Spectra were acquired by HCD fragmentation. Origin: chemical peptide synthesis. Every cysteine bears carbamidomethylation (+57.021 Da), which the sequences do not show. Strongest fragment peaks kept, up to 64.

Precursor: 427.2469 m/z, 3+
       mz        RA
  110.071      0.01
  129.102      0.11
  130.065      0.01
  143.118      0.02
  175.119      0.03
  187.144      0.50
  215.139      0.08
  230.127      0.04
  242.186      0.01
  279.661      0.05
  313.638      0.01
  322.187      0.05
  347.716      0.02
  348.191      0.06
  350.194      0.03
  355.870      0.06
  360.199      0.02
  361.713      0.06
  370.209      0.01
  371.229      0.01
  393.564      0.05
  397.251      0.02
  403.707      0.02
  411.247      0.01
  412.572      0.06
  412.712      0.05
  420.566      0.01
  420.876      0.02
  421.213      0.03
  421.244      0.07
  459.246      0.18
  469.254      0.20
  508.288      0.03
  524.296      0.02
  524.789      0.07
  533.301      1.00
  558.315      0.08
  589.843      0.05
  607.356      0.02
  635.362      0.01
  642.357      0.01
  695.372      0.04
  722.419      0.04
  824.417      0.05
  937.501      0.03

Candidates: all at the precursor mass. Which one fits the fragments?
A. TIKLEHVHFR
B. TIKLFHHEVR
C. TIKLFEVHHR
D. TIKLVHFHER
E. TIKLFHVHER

Choice A, TIKLEHVHFR. Count the b and y ions that match: 18 for A, 8 for B, 8 for C, 8 for D and 8 for E.

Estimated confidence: 99%
Fragment assignments:
ion	m/z
y8^2	533.30
a2	187.14
y7^2	469.25
y3	459.25
b2	215.14
y4	558.32
precursor-H2O^3	421.24
y8-NH3^2	524.79
y5^2	348.19
y8^3	355.87
b6^2	361.71
y9^3	393.56
y9^2	589.84
y4^2	279.66
y6^2	412.71
y2	322.19
y6	824.42
y3^2	230.13
b6	722.42
y5	695.37
y1	175.12
y7	937.50
KLEH internal	508.29
y6-H2O^2	403.71
y8-H2O^2	524.30
immonium H	110.07
IK internal	242.19
KLE internal	371.23
b7^2	411.25